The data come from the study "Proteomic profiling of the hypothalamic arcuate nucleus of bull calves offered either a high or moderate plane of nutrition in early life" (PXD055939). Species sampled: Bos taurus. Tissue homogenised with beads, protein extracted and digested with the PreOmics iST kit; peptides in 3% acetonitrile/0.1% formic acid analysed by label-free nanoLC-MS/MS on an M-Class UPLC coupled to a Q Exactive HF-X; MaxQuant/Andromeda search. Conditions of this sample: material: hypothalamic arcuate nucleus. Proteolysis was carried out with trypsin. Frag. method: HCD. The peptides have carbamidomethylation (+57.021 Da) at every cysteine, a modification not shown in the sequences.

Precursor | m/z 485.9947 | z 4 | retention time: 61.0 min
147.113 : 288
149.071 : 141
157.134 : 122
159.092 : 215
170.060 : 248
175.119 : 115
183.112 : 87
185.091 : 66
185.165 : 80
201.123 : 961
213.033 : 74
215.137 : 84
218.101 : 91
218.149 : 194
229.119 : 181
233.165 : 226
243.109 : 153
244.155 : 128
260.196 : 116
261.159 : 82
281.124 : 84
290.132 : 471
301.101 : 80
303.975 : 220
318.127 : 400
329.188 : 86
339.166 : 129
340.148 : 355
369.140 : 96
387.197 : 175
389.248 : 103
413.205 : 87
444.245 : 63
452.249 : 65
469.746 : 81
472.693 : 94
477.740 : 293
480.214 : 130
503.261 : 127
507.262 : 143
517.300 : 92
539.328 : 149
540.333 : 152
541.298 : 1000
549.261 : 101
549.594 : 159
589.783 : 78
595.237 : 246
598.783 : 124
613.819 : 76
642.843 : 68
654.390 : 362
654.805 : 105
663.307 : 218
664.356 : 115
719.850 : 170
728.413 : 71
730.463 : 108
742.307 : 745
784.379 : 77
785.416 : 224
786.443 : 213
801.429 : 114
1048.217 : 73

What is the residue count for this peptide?
The peptide has 15 residues.

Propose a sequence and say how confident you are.
LFNQLEEEHHFQIEK (99%)

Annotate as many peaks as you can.
* 147.11 = y1
* 233.17 = a2
* 261.16 = b2
* 469.75 = y7^2+
* 503.26 = b4
* 517.30 = y4
* 589.78 = y9-18^2+
* 598.78 = y9^2+
* 654.81 = y10-17^2+
* 663.31 = y10^2+
* 664.36 = y5
* 719.85 = y11^2+
* 801.43 = y6

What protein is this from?
Threonine synthase like 1 (THNSL1, A0AAA9T2U9), residues 590 to 604.

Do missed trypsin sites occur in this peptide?
Zero missed sites.

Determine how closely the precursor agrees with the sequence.
Computed m/z 485.9930, giving +3.5 ppm error.